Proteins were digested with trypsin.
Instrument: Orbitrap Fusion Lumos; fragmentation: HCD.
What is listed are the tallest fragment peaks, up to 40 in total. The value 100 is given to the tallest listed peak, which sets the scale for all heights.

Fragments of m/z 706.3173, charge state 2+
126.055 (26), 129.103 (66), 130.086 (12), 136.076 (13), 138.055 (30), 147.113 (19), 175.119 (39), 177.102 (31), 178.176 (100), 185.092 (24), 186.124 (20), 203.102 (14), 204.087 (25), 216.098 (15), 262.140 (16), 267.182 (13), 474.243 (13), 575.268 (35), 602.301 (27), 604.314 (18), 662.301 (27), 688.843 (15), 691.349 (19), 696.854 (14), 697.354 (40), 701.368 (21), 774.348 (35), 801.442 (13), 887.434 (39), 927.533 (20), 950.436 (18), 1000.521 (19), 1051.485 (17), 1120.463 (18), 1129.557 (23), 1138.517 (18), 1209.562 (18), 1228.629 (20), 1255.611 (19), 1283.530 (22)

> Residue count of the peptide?
Residues: 12.

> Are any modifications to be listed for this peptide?
None.

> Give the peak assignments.
147.113 → y1
262.140 → y2
575.268 → y5
662.301 → y6
1120.463 → y10
1283.530 → y11
129.103 → y1-18
130.086 → y1-17
136.076 → immonium Y

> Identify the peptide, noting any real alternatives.
1) KYDDDISPSEDK (prob. 99%)

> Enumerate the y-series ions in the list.
y1, y2, y5, y6, y10 and y11.

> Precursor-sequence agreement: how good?
Using the theoretical m/z of 706.3148, one obtains an error of +3.5 ppm.